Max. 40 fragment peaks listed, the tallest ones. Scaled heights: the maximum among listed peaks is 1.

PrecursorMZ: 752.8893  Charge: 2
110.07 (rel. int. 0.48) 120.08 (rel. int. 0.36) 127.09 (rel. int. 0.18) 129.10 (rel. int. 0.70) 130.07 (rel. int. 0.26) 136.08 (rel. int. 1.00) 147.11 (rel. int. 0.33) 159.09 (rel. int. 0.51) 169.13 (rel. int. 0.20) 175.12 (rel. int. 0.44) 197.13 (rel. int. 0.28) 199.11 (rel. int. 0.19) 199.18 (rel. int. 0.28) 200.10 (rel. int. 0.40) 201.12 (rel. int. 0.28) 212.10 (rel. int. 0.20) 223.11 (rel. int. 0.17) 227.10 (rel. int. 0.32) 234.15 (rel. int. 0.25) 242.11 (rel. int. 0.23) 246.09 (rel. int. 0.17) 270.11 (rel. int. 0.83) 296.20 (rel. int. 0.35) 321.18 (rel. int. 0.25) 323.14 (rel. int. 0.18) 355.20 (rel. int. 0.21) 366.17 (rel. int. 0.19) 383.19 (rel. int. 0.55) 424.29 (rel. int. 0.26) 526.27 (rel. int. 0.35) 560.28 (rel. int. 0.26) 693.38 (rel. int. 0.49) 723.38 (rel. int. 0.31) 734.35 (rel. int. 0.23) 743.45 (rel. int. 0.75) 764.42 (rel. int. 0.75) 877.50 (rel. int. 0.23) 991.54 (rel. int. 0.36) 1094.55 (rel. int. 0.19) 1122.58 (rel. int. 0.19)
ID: [Delta:H(2)C(2)]-QDLMNIAGTTLSSK
Certainty: 90%
Modified residues: an acetaldehyde adduct on the N-terminus
Calculated mass: 1503.7603 Da
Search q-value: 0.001
Protein: T-complex protein 1 subunit beta (CCT2, P78371)
Observed mass: 1503.764 Da
Order not shown by the fragments: Q1-D2, G8-L11
Fragment matches:
mz,ion
127.09,a1
129.10,y1-H2O
147.11,y1
234.15,y2
242.11,a2
270.11,b2
321.18,y3
355.20,a3
366.17,b3-NH3
383.19,b3
693.38,y7
764.42,y8
877.50,y9
991.54,y10
1122.58,y11

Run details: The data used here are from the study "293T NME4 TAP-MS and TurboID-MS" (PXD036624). Derived from Homo sapiens. Sample conditions: strain: HEK293T; material: cells; treatment: bait: NME4. The sample was digested using trypsin. MS/MS on Q Exactive HF, fragmentation by HCD.